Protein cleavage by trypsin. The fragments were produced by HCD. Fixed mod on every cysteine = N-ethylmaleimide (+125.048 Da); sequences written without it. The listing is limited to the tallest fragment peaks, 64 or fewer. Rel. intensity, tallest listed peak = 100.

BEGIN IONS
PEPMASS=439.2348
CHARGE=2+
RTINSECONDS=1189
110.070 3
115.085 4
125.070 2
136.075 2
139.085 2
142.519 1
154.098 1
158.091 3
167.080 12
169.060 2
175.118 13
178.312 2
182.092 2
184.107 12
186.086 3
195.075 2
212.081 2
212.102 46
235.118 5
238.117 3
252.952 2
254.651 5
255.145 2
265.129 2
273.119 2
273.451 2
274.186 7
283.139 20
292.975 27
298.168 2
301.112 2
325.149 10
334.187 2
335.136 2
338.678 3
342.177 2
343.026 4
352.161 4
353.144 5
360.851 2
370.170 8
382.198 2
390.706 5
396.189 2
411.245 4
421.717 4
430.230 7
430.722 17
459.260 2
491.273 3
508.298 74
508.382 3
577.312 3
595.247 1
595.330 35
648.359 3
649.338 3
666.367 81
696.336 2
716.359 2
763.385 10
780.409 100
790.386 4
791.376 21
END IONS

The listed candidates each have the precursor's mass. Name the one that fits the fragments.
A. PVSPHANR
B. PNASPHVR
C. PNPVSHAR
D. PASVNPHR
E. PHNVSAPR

B, i.e. PNASPHVR. Matches among the b and y ions: 3 for A, 13 for B, 5 for C, 3 for D and 4 for E.

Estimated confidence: secure, 99%
Peak assignments: 110.070 is Imm-H; 158.091 is y1-NH3; 175.118 is y1; 184.107 is a2; 186.086 is int(NA); 195.075 is b2-NH3; 212.102 is b2; 235.118 is int(PH); 254.651 is y4++; 255.145 is a3; 265.129 is b3-H2O; 273.119 is int(NAS); 274.186 is y2; 283.139 is b3; 298.168 is y5++; 334.187 is int(PHV); 342.177 is a4; 352.161 is b4-H2O; 353.144 is b4-NH3; 370.170 is b4; 382.198 is y7-NH3++; 390.706 is y7++; 411.245 is y3; 430.230 is precursor-H2O++; 430.722 is precursor-NH3++; 491.273 is y4-NH3; 508.298 is y4; 577.312 is y5-H2O; 595.330 is y5; 648.359 is y6-H2O; 649.338 is y6-NH3; 666.367 is y6; 763.385 is y7-NH3; 780.409 is y7